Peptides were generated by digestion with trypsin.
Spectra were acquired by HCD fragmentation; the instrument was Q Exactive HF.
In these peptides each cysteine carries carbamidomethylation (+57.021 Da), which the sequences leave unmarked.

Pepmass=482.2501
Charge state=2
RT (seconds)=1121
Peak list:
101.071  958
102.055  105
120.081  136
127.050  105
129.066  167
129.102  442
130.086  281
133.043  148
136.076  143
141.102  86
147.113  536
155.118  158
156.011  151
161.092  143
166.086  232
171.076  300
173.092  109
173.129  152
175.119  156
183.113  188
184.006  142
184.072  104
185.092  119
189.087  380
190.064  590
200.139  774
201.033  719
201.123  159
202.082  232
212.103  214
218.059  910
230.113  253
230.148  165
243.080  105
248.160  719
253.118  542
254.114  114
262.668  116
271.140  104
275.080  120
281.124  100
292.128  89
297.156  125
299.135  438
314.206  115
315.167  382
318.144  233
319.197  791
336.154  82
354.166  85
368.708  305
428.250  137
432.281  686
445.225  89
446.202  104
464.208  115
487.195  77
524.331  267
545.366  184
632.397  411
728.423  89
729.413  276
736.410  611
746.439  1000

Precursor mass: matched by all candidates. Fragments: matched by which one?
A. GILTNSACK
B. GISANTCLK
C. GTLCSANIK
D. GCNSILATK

D: GCNSILATK.

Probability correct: 99%
What each peak is:
129.102 y1-H2O
130.086 y1-NH3
133.043 imm C(cam)
147.113 y1
190.064 a2
218.059 b2
230.148 y2-H2O
248.160 y2
297.156 int(NSI-H2O)
314.206 int(SIL)
315.167 int(NSI)
319.197 y3
428.250 int(NSIL)
432.281 y4
445.225 y8-NH3²⁺
545.366 y5
632.397 y6
728.423 y7-H2O
729.413 y7-NH3
746.439 y7